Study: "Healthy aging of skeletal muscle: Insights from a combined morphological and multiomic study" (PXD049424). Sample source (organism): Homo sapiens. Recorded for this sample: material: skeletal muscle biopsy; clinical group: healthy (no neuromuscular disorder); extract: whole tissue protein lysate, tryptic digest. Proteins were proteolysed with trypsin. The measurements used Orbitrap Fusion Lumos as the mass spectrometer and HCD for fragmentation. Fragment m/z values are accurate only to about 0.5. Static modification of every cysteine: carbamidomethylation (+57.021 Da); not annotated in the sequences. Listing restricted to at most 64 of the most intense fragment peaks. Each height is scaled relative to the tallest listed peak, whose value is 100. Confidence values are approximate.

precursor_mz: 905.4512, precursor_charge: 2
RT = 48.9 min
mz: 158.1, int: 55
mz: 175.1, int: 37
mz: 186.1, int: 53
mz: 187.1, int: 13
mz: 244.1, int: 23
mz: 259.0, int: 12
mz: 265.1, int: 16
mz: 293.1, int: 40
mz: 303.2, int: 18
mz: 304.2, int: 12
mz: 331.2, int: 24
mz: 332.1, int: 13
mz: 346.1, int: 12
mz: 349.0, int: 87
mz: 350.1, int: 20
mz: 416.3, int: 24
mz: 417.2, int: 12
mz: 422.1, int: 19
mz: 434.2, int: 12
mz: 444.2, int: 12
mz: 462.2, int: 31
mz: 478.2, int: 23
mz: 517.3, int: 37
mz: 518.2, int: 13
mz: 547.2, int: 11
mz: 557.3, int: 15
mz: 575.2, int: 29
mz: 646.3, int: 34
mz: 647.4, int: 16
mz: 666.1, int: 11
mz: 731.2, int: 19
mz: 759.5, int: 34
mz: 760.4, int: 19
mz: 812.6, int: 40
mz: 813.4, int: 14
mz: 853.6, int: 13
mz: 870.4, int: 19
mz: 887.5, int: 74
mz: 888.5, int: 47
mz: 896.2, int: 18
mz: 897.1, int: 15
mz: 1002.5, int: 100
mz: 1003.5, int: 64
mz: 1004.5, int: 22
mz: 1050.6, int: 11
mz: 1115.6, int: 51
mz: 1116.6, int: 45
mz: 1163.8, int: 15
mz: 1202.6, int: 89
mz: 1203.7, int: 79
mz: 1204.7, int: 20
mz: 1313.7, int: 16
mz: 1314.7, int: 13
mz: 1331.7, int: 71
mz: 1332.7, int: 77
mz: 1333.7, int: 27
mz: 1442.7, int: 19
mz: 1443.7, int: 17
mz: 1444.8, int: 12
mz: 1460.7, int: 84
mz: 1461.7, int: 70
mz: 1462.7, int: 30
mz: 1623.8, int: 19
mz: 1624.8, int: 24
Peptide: NAYEESLDQLETLKR picked at isotope +1
Confidence: 75%
Alternatives: NAYEESLDQ(+0.98)LETLKR, probability 10%
Peak identities for the first candidate: 1002.5 y8, 1202.6 y10, 349.0 b3, 1460.7 y12, 1203.7 y10 13C, 887.5 y7, 1331.7 y11, 1461.7 y12 13C, 1003.5 y8 13C, 158.1 a2, 186.1 b2, 1115.6 y9, 888.5 y7 13C, 1116.6 y9 13C, 812.6 y13++, 517.3 y4, 175.1 y1, 759.5 y6, 646.3 y5, 331.2 b3-H2O, 416.3 y3, 478.2 b4, 350.1 b3 13C, 870.4 y7-NH3, 1442.7 y12-H2O, 760.4 y6 13C, 731.2 y12++, 1623.8 y13, 303.2 y2, 896.2 parent-H2O++, 1313.7 y11-H2O, 647.4 y5 13C, 518.2 y4 13C, 444.2 y7++, 1050.6 b9